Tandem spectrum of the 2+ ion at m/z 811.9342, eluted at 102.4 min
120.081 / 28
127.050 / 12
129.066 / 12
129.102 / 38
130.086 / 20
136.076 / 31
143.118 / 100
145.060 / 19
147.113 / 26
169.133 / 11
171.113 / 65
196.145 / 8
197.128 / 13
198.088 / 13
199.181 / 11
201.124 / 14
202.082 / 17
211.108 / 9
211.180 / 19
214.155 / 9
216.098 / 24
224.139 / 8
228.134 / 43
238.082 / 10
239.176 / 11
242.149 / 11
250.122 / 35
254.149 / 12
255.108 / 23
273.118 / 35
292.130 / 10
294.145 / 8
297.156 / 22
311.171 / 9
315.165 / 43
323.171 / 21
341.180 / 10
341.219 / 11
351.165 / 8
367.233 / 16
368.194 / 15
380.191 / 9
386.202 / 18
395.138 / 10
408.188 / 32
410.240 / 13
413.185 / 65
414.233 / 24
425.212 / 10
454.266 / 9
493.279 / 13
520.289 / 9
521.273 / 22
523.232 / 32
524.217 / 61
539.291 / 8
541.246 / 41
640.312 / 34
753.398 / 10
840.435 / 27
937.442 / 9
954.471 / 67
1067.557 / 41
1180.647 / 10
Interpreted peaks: y1 +K 147.113, y2 +C 250.122, y3 +Y 413.185, y4 +Q 541.246, y5 +V 640.312, y6 +L 753.398, y7 +S 840.435, y8 +N 954.471, y9 +I 1067.557, y10 +L 1180.647, b2 +GI 171.113, b3 +G 228.134, b4 +S 315.165, y1-H2O 129.102, y1-NH3 130.086, y4-H2O 523.232, y4-NH3 524.217, y8-NH3 937.442, b4-H2O 297.156, b5-H2O 425.212, a2 143.118, internal GS-H2O 127.050, internal GS 145.060, internal SQ-H2O 198.088, internal SL 201.124, internal NS 202.082, internal QL-CO 214.155, internal SQ 216.098, internal QL 242.149, internal GSQ-H2O 255.108, internal GSQ 273.118, internal QY 292.130, internal LIN 341.219, internal IGSQ 386.202, internal QYC 395.138, internal NSLV 414.233, imm. Y 136.076
First choice: GIGSQLINSLVQYCK
Confidence in the match: confident, 99%
Close rivals: nothing close
Mods: none | Cleavages seen: 13 of 14 | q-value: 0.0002 | From protein: Acetyltransferase domain protein (BG04_4913, A0A0B6AVU7) | Position in protein: 239-253 | Taxon: Priestia megaterium | Order not fixed by the main ion series: G1-I2

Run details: The sample originates from Priestia megaterium NBRC 15308 = ATCC 14581. Sample details: strain: NBRC 15308 (ATCC 14581). Peptides were produced with trypsin as the protease. Tandem mass spectra were obtained on Q Exactive.